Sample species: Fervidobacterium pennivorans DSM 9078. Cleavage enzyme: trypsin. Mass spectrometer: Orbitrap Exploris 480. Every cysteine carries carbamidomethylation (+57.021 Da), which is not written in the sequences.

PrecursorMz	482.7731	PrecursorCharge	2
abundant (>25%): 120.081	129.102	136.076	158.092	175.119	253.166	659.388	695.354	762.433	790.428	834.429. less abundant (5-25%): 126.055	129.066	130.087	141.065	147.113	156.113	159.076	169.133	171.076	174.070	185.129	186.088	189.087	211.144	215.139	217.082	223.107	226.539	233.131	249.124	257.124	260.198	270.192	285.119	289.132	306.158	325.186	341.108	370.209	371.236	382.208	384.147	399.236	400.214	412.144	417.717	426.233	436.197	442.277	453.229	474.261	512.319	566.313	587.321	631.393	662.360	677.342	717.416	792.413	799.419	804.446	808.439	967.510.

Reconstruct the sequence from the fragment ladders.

With a charge of 2+, the precursor at m/z 482.7731 amounts to 963.532 Da as a neutral molecule.

For the y series, read from the C-terminus and start from water plus a proton (19.018):
y1 175.119: +156.101 = R
y2 306.158: +131.039 = M
y3 453.229: +147.071 = F
y4 566.313: +113.084 = L/I
y5 695.354: +129.041 = E
Last y ion to MH+: 269.18 = a mass that would fit L/I + R

b-ion series, N-terminus onward, starting at 1.007 (a proton):
b2 270.192: +269.185 = a mass that would fit L/I + R
b3 399.236: +129.044 = E
b4 512.319: +113.083 = L/I
b5 659.388: +147.069 = F
b6 790.428: +131.040 = M
MH+ less water exceeds the last b ion by 156.10, corresponding to R

Together the steps give <269.185>ELFMR, with each open stretch written as its mass. L is written for L/I.

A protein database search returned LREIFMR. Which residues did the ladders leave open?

LR accounts for the 269.185 gap (calc. 269.185).
Peptide mass: 963.532 Da (calculated).

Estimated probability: 99%
Peak labels: 175.119: y1; 695.354: y5; 120.081: imm F; 659.388: b5; 253.166: b2-NH3; 834.429: y6-NH3; 762.433: a6; 158.092: y1-NH3; 790.428: b6; 566.313: y4; 512.319: b4; 474.261: prec-NH3++; 453.229: y3; 289.132: y2-NH3; 631.393: a5; 382.208: b3-NH3; 417.717: y6-NH3++; 270.192: b2; 399.236: b3; 426.233: y6++; 306.158: y2; 677.342: y5-H2O; 371.236: a3; 436.197: y3-NH3